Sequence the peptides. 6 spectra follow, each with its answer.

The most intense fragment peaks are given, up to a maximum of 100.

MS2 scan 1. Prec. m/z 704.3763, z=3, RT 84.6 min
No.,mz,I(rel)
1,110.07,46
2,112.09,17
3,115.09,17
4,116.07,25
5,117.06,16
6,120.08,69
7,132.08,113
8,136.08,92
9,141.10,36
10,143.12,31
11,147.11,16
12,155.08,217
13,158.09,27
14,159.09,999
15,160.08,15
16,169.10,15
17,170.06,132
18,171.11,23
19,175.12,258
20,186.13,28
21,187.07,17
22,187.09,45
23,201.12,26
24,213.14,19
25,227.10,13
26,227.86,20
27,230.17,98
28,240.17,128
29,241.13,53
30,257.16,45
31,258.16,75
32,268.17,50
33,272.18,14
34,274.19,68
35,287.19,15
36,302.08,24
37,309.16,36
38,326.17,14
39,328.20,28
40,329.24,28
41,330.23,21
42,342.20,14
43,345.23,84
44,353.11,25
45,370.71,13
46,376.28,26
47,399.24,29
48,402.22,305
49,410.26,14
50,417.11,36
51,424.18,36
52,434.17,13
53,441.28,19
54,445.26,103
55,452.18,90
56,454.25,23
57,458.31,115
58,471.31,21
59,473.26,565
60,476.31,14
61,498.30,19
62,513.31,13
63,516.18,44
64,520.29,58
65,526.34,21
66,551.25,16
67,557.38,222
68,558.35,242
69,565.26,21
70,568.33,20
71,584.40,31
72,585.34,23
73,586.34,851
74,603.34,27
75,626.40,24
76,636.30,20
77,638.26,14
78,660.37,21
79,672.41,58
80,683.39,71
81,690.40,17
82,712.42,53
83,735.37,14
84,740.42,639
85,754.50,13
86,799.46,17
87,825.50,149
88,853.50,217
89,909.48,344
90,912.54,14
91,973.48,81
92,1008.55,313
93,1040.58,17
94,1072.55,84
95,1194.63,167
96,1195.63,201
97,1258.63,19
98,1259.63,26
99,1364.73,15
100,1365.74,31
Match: [+229.1629]-GDALPGIWVD[-18.0106]GM[+15.9949]DVLAVR
Assignment confidence: very likely
Other candidates: none found
Peak assignments: 112.09: imm. R-NH3; 143.12: internal-GI-CO; 155.08: internal-PG; 158.09: y1-NH3; 159.09: imm. W; 171.11: internal-GI; 175.12: y1; 187.07: internal-DA; 230.17: tag ion; 257.16: y2-NH3; 268.17: internal-LPG; 274.19: y2; 287.19: b1; 302.08: internal-D[-18.0106]GM[+15.9949]; 328.20: y3-NH3; 345.23: y3; 399.24: internal-IWV; 402.22: b2; 417.11: internal-D[-18.0106]GM[+15.9949]D; 441.28: y4-NH3; 445.26: a3; 454.25: internal-PGIW; 458.31: y4; 473.26: b3; 557.38: y5; 558.35: a4; 568.33: b4-H2O; 586.34: b4; 672.41: y6; 683.39: b5; 712.42: a6; 740.42: b6; 825.50: a7; 853.50: b7; 909.48: y9-CH4SO; 973.48: y9; 1008.55: y10-CH4SO; 1072.55: y10; 1194.63: y11-CH4SO; 1195.63: y11-CH4SO M+1; 1258.63: y11; 1259.63: y11 M+1; 1364.73: y13-CH4SO

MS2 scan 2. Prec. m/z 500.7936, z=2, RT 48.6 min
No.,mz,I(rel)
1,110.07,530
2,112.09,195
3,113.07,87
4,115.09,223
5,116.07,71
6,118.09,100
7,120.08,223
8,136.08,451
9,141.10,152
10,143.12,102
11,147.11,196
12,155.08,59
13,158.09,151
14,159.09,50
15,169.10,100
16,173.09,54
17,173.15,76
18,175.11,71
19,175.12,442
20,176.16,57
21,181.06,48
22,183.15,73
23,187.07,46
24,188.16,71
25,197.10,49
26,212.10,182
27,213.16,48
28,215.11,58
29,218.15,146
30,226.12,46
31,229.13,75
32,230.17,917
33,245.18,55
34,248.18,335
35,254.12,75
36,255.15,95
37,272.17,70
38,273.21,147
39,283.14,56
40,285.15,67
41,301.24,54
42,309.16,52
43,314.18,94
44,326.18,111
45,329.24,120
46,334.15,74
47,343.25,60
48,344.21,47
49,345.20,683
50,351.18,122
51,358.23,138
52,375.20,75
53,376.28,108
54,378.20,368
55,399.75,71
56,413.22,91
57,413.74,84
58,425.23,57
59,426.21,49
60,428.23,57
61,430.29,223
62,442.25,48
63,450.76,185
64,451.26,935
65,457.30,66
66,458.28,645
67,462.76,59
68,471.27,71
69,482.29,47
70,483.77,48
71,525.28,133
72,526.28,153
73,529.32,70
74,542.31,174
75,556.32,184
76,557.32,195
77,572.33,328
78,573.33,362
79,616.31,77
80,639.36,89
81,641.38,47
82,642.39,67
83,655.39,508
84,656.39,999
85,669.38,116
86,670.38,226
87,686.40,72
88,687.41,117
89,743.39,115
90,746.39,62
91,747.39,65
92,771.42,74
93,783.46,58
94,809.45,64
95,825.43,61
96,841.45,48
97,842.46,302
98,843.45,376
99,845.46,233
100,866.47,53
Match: [+229.1629]-DLPNRGV selected as M+1
Assignment confidence: very likely
Other candidates: none found
Peak assignments: 112.09: imm. R-NH3; 118.09: y1; 175.11: y2; 230.17: tag ion; 314.18: y3-NH3; 345.20: b1; 428.23: y4-NH3; 430.29: a2; 458.28: b2; 525.28: y5-NH3; 526.28: y5-NH3 M+1; 542.31: y5; 641.38: a4; 655.39: y6; 656.39: y6 M+1; 669.38: b4; 670.38: b4 M+1

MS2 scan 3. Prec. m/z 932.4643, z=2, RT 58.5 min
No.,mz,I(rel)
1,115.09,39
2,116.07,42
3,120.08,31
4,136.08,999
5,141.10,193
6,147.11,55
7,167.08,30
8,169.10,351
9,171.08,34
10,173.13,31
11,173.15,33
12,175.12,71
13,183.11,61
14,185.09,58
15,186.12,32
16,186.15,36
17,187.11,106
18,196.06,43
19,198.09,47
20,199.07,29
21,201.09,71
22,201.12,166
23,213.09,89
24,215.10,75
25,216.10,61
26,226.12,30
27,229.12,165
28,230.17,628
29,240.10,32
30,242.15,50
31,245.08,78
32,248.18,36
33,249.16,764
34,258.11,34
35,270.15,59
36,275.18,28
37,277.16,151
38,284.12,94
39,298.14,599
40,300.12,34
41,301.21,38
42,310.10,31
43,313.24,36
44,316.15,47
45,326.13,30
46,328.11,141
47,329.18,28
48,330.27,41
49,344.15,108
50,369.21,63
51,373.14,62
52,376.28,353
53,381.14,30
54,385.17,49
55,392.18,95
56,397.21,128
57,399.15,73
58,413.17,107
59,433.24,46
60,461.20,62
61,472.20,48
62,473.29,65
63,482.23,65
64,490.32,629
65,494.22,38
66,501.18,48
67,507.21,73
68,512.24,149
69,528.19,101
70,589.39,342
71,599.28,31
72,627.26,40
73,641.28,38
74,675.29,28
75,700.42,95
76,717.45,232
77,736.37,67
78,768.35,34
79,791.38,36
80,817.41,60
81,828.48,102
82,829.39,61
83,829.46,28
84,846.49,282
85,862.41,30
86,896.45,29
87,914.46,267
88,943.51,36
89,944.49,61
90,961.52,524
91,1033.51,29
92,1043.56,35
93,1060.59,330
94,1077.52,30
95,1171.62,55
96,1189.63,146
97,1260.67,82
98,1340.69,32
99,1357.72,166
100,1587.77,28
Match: YIDDPAEVDEQVNK[+229.1629]
Assignment confidence: near certain
Other candidates: none found
Peak assignments: 136.08: imm. Y; 141.10: internal-PA-CO; 169.10: internal-PA; 185.09: internal-DP-CO; 187.11: internal-VD-CO; 201.09: internal-AE; 201.12: internal-ID-CO; 213.09: internal-DP; 215.10: internal-VD; 229.12: internal-ID; 230.17: tag ion; 240.10: internal-EQ-H2O; 245.08: internal-DE; 249.16: a2; 258.11: internal-EQ; 277.16: b2; 284.12: internal-DPA; 298.14: internal-PAE; 328.11: internal-DDP; 344.15: internal-IDD; 373.14: internal-DEQ; 376.28: y1; 392.18: b3; 397.21: internal-PAEV; 399.15: internal-DDPA; 413.17: internal-DPAE; 472.20: internal-VDEQ; 473.29: y2-NH3; 490.32: y2; 507.21: b4; 512.24: internal-PAEVD; 589.39: y3; 641.28: internal-PAEVDE; 675.29: b6; 700.42: y4-NH3; 717.45: y4; 828.48: y5-H2O; 829.46: y5-NH3; 846.49: y5; 943.51: y6-H2O; 944.49: y6-NH3; 961.52: y6; 1043.56: y7-NH3; 1060.59: y7; 1171.62: y8-H2O; 1189.63: y8; 1260.67: y9; 1340.69: y10-NH3; 1357.72: y10; 1587.77: y12

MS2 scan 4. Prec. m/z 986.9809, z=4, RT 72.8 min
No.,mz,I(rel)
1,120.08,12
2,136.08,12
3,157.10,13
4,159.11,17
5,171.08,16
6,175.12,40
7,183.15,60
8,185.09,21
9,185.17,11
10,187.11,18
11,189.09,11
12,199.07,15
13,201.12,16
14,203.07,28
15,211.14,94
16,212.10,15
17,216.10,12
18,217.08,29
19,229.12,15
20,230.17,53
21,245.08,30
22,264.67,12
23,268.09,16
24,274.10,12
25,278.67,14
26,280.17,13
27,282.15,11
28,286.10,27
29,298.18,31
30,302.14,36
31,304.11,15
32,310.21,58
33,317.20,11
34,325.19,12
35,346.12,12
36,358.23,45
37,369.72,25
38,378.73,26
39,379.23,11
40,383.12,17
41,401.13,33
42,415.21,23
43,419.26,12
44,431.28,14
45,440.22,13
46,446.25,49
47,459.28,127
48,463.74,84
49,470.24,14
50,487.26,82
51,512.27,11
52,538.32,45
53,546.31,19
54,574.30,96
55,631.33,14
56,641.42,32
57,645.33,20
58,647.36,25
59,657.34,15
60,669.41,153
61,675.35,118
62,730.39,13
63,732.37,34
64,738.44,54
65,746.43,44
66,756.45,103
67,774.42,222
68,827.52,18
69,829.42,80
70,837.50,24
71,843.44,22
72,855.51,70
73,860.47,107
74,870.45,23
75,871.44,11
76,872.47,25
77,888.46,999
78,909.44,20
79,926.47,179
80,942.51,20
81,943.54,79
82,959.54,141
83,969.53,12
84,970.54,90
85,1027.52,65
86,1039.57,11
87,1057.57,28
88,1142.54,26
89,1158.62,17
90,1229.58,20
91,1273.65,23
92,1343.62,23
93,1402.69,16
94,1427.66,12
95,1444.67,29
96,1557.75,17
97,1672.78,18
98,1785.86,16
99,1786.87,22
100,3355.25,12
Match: [+229.1629]-QTPISVDSTDESSDASPLVIDITNSDTPPSASPSQR selected as M+1
Assignment confidence: near certain
Other candidates: none found
Peak assignments: 175.12: y1; 230.17: tag ion; 274.10: internal-SDA; 280.17: internal-PIS-H2O; 282.15: internal-PPS; 286.10: internal-DST-H2O; 298.18: internal-PIS; 302.14: internal-SVD; 304.11: internal-DST; 310.21: internal-PLV; 346.12: internal-TDE; 358.23: b1; 415.21: y8^2; 431.28: a2; 440.22: internal-PPSAS; 459.28: b2; 463.74: y9^2; 470.24: y4-NH3; 487.26: y4; 512.27: internal-PISVD; 538.32: b3-H2O; 574.30: y5; 641.42: a4; 645.33: y6; 669.41: b4; 732.37: y7; 738.44: b5-H2O; 756.45: b5; 827.52: a6; 829.42: y8; 837.50: b6-H2O; 855.51: b6; 909.44: y9-NH3; 926.47: y9; 970.54: b7; 1027.52: y10; 1039.57: b8-H2O; 1057.57: b8; 1142.54: y11; 1158.62: b9; 1229.58: y12; 1273.65: b10; 1343.62: y13; 1402.69: b11; 1427.66: y14-NH3; 1444.67: y14; 1557.75: y15; 1672.78: y16; 1785.86: y17; 1786.87: y17 M+1

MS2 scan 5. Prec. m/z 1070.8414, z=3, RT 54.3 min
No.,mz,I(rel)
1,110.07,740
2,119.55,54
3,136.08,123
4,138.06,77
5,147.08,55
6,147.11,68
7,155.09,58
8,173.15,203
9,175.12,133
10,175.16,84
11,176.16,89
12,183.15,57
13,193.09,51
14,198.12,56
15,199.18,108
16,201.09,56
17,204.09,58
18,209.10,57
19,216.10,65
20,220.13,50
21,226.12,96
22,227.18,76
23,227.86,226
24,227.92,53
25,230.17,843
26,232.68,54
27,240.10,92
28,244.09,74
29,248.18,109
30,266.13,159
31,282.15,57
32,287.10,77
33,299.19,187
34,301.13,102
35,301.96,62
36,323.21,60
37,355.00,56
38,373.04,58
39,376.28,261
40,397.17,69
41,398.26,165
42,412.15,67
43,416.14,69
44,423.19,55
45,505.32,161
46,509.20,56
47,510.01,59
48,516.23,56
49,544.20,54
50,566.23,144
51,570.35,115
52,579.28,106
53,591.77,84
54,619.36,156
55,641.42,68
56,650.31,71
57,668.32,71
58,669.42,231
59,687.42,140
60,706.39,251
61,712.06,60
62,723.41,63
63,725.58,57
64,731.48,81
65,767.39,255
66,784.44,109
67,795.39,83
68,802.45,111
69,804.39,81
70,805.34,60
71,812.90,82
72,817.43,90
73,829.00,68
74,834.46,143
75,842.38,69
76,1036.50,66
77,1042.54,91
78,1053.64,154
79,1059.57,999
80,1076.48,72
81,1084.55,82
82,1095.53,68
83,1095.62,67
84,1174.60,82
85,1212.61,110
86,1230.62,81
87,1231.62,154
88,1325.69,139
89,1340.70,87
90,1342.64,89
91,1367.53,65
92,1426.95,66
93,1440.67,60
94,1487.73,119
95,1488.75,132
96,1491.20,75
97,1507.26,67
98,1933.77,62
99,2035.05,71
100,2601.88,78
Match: [+229.1629]-S[+79.9663]VTAVDGNEQLYHQQGDPQQSNEK[+229.1629]
Assignment confidence: near certain
Other candidates: none found
Peak assignments: 110.07: imm. H; 136.08: imm. Y; 198.12: internal-PQ-CO; 216.10: internal-QS; 226.12: internal-PQ; 230.17: tag ion; 244.09: internal-NE; 266.13: internal-HQ; 287.10: internal-DGN; 301.13: internal-YH; 376.28: y1; 397.17: b1; 398.26: b2-H3PO4; 416.14: internal-DGNE; 505.32: y2; 570.35: b4-H3PO4; 579.28: b3-H2O; 619.36: y3; 650.31: b4-H2O; 668.32: b4; 669.42: b5-H3PO4; 706.39: y4; 767.39: b5; 784.44: b6-H3PO4; 804.39: y12-NH3^2; 812.90: y12^2; 817.43: y5-NH3; 834.46: y5; 1042.54: y7-NH3; 1059.57: y7; 1076.48: b17^2; 1084.55: b9-H3PO4; 1174.60: y8; 1212.61: b10-H3PO4; 1231.62: y9; 1325.69: b11-H3PO4; 1342.64: y10-NH3; 1487.73: y11; 1488.75: b12-H3PO4

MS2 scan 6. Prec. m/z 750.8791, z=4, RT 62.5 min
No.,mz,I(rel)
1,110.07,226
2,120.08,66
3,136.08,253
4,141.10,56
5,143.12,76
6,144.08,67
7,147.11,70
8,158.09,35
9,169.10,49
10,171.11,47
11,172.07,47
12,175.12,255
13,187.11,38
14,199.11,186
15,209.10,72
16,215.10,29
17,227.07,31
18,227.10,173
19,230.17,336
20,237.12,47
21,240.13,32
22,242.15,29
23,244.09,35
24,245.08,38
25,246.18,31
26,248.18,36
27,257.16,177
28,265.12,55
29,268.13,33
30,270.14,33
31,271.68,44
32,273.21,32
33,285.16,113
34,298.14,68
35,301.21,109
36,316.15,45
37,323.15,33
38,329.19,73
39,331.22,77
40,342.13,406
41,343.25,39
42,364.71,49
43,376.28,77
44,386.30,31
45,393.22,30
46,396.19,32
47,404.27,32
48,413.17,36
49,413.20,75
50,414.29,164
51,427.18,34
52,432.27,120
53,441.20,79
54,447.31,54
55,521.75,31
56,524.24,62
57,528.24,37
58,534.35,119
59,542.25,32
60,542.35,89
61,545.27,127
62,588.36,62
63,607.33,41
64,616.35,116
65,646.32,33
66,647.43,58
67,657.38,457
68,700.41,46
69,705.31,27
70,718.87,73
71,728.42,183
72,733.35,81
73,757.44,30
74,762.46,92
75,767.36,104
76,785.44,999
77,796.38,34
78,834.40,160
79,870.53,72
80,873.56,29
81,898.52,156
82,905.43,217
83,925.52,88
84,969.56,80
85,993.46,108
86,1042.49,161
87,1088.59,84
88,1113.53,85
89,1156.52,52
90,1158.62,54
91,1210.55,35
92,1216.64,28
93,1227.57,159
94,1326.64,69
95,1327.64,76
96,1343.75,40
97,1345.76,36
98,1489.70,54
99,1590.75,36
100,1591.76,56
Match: [+229.1629]-AIQDAGIAPEDVTYVNAHATSTPTGDR selected as M+1
Assignment confidence: near certain
Other candidates: none found
Peak assignments: 110.07: imm. H; 136.08: imm. Y; 141.10: internal-AP-CO; 143.12: internal-GI-CO; 158.09: y1-NH3; 169.10: internal-AP; 171.11: internal-GI; 175.12: y1; 187.11: internal-DV-CO; 199.11: internal-TP; 209.10: internal-AH; 215.10: internal-DV; 227.07: internal-ED-H2O; 227.10: internal-PE; 230.17: tag ion; 237.12: internal-TY-CO; 242.15: internal-IQ; 244.09: internal-QD; 245.08: internal-ED; 265.12: internal-TY; 273.21: a1; 285.16: internal-VNA; 298.14: internal-APE; 301.21: b1; 316.15: internal-DVT; 323.15: internal-NAH; 342.13: internal-PED; 386.30: a2; 413.17: internal-APED; 414.29: b2; 441.20: internal-PEDV; 521.75: y10^2; 528.24: y5-NH3; 542.25: internal-PEDVT; 542.35: b3; 545.27: y5; 646.32: y6; 657.38: b4; 705.31: internal-PEDVTY; 728.42: b5; 733.35: y7; 757.44: a6; 785.44: b6; 834.40: y8; 870.53: a7; 898.52: b7; 905.43: y9; 969.56: b8; 1042.49: y10; 1113.53: y11; 1210.55: y12-NH3; 1227.57: y12; 1326.64: y13; 1327.64: y13 M+1; 1489.70: y14; 1590.75: y15; 1591.76: y15 M+1

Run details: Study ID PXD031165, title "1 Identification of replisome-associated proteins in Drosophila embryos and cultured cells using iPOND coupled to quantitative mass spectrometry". The biological source of the sample is Drosophila melanogaster. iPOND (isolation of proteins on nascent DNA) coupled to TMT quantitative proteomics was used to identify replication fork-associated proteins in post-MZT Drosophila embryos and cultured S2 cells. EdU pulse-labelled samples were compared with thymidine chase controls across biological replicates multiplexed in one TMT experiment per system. Conditions of this sample: extract: iPOND streptavidin pull-down of EdU-labelled nascent chromatin; multiplexed conditions: EdU pulse and thymidine chase replicates. Proteins were digested with trypsin. Ions fragmented via HCD.